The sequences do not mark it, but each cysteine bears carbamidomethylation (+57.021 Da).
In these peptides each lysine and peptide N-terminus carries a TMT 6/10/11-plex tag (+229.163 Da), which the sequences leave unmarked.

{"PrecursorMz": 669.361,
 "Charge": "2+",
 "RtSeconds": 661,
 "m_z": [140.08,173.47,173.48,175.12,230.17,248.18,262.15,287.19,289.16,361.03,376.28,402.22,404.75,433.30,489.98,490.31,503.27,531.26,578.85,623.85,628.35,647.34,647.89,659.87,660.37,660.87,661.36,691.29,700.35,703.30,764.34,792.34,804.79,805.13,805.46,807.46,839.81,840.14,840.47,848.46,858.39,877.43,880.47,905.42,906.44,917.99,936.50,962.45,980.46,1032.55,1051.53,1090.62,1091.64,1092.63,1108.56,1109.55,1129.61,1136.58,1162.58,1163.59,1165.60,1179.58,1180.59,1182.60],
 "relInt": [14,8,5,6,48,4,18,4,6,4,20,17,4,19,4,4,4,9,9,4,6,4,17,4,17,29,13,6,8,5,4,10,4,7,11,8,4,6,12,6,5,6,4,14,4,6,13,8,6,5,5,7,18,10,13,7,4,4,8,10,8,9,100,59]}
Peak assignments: 230.17 [whole tag], 287.19 [b1], 376.28 [y1], 402.22 [b2], 433.30 [y2], 503.27 [a3], 531.26 [b3], 691.29 [b4], 764.34 [a5], 792.34 [b5], 807.46 [y5], 877.43 [a6], 905.42 [b6], 936.50 [y6], 962.45 [b7], 1051.53 [y7]
Sequence: GDECTIGK [0.99]
Molecular formula: C50[13C]8H98N12[15N]2O19S; Calculated mass: 1336.7062 Da; From protein: Kazal-like domain-containing protein (CHLRE_14g632450v5, A0A2K3CYT0); Position in protein: 976-983; Species: Chlamydomonas reinhardtii; Order taken from the database: none

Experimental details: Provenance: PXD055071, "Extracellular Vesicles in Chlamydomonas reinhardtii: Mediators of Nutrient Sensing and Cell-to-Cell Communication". organism=Chlamydomonas reinhardtii. The sample: material: extracellular vesicles from culture medium. Enzymatic digestion was performed using trypsin. Recorded with HCD fragmentation (instrument: Orbitrap Fusion).